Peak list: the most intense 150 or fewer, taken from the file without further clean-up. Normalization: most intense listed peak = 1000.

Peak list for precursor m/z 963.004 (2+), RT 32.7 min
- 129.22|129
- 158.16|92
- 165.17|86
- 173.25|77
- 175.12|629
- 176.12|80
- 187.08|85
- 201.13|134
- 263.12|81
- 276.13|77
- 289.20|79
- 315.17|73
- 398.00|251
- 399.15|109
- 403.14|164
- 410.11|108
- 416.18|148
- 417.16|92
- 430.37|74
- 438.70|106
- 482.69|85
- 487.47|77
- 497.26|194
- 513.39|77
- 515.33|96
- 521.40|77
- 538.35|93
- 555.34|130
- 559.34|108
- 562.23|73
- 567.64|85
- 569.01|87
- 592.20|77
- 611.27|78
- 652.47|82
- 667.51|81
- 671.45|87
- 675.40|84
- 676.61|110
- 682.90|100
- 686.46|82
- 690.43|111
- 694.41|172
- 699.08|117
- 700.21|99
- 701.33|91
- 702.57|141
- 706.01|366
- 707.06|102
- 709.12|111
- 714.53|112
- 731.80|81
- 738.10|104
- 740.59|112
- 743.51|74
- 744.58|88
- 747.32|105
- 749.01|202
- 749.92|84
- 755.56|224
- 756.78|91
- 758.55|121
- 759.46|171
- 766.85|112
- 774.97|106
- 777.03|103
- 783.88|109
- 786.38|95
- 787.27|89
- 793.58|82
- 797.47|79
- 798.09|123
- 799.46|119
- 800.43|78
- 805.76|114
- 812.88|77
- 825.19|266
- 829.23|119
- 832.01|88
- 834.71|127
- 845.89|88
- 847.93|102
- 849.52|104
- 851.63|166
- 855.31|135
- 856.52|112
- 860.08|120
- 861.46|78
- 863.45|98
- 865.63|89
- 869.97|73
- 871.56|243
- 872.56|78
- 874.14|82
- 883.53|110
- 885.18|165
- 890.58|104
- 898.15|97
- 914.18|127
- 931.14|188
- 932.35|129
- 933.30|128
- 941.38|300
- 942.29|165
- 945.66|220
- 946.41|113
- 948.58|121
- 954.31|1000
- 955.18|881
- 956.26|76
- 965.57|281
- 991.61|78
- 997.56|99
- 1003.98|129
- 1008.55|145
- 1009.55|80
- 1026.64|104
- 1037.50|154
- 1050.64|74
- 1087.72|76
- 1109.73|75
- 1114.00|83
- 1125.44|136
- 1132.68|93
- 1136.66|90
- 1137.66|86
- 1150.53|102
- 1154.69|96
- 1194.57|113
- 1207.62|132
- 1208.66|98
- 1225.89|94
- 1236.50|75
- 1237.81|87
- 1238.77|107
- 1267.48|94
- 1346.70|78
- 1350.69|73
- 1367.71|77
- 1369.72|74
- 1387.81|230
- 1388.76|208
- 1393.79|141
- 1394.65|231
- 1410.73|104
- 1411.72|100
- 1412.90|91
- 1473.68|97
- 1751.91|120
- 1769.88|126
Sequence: SLNTVWAQHLSEEVRR
Match confidence: 99%
Lower-ranked matches: n/a
Mods: none
Formula: C83H133N27O26
Share of listed intensity explained: 22%
Cleavages seen: 11 of 15
Order taken from the database: S1-L2, W6-Q8, V14-R15
Matched peaks: 173.25 a2 | 175.12 y1 | 201.13 b2 | 315.17 b3 | 416.18 b4 | 430.37 y3 | 487.47 a5 | 497.26 b5-H2O | 513.39 y8++ | 515.33 b5 | 559.34 y4 | 706.01 y11++ | 755.56 y12++ or b7-NH3 | 954.31 prec-H2O++ | 1008.55 y8-NH3 | 1037.50 b9 | 1150.53 b10 | 1207.62 y10-NH3 | 1208.66 y10-NH3 isotope | 1237.81 b11 | 1410.73 y11 | 1411.72 y11 isotope

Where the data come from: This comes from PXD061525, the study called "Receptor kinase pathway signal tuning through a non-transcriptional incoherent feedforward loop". Species of origin: Arabidopsis thaliana. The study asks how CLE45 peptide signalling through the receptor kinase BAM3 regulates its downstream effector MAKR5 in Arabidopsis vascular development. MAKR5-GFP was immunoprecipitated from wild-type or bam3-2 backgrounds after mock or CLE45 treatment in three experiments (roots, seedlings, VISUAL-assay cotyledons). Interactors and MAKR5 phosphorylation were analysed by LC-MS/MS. The sample: treatment: mock; material: seedlings; time: 2 h treatment; extract: anti-GFP immunoprecipitate, MAKR5 gel band 60-100 kDa. Digestion of the proteins employed trypsin. Instrument | Orbitrap Fusion. Fragment tolerance: 0.5 m/z.